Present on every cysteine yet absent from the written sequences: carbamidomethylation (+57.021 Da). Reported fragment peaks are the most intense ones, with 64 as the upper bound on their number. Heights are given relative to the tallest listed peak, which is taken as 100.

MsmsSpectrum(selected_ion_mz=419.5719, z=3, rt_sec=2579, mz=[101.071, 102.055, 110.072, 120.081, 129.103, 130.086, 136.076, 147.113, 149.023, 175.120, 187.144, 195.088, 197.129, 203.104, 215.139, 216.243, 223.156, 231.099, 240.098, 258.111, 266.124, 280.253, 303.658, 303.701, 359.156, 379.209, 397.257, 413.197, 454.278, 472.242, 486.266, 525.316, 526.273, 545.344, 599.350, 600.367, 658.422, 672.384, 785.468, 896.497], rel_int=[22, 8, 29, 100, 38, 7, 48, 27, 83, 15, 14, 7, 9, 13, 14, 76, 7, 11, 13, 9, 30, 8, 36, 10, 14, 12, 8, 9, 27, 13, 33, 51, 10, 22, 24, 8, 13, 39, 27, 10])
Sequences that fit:
1. ITEQLFAGHIK (firm)
Elemental formula: C58H93N15O16
Precursor error: +1.1 ppm
Organism: Streptococcus mutans
Measured neutral mass: 1255.694 Da
Matched peaks: 147.113 is y1; 397.257 is y3; 454.278 is y4; 525.316 is y5; 672.384 is y6; 785.468 is y7; 215.139 is b2; 472.242 is b4; 129.103 is y1-H2O; 130.086 is y1-NH3; 896.497 is y8-NH3; 197.129 is b2-H2O; 187.144 is a2; 266.124 is int(AGH); 359.156 is int(TEQ); 379.209 is int(AGHI); 413.197 is int(FAGH); 101.071 is immonium Q; 102.055 is immonium E; 110.072 is immonium H; 120.081 is immonium F

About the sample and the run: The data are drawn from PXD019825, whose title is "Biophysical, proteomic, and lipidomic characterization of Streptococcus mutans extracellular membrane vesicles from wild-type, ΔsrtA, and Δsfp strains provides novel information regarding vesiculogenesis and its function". The sample analysed here came from Streptococcus mutans serotype C. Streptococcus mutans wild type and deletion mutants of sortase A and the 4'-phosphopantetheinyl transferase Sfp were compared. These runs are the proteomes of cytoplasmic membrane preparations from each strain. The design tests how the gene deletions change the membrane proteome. Bligh and Dyer protein extraction, trypsin/Lys-C digestion, nanoLC on C18 with a 260 min gradient, Q Exactive HF Orbitrap, label-free, data-dependent acquisition. Sample details: material: cytoplasmic membrane; medium: Terleckyj defined medium; genotype: wild type. The peptides result from digestion with trypsin. Mass spectrometer used: Q Exactive HF.